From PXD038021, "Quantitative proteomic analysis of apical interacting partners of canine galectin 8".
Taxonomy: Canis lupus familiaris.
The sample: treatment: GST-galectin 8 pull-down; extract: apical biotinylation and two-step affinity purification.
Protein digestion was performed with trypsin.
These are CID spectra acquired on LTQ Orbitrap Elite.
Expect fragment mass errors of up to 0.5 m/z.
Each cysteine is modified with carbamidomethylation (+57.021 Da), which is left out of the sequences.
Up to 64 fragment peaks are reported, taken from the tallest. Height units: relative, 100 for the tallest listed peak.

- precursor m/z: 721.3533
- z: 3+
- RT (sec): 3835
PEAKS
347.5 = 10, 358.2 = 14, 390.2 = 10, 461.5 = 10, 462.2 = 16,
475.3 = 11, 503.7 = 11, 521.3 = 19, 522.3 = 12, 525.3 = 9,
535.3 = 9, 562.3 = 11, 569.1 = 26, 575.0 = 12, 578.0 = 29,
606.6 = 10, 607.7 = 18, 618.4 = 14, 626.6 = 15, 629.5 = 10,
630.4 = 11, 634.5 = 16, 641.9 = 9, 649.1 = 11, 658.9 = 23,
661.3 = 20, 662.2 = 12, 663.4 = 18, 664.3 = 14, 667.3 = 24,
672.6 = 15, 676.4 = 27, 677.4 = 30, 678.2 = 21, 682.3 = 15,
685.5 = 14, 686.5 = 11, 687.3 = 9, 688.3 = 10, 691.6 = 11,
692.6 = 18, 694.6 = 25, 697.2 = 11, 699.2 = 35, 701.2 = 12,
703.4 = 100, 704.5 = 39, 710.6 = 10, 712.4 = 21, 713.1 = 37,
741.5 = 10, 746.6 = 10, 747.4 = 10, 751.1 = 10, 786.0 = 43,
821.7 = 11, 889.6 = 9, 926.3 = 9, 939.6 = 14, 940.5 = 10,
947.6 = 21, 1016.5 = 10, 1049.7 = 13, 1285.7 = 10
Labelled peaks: {"521.3": "y4", "663.4": "y6", "562.3": "b5", "677.4": "b6", "578.0": "b10 2+", "1285.7": "b11", "786.0": "b14 2+", "821.7": "b15 2+"}
Candidates, best first: {"ITAFEDYVQSMDVAAFNKI": "highly likely"}
Modified residues: none
Precursor error: -1.0 ppm
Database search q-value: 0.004
Protein match: Elongation factor 1-beta (EEF1B2, A0A8P0TTN3)
Protein's organism: Canis lupus
Precursor neutral mass: 2161.038 Da
Order taken from the database: I1-E5, Y7-S10, D12-V13, F16-I19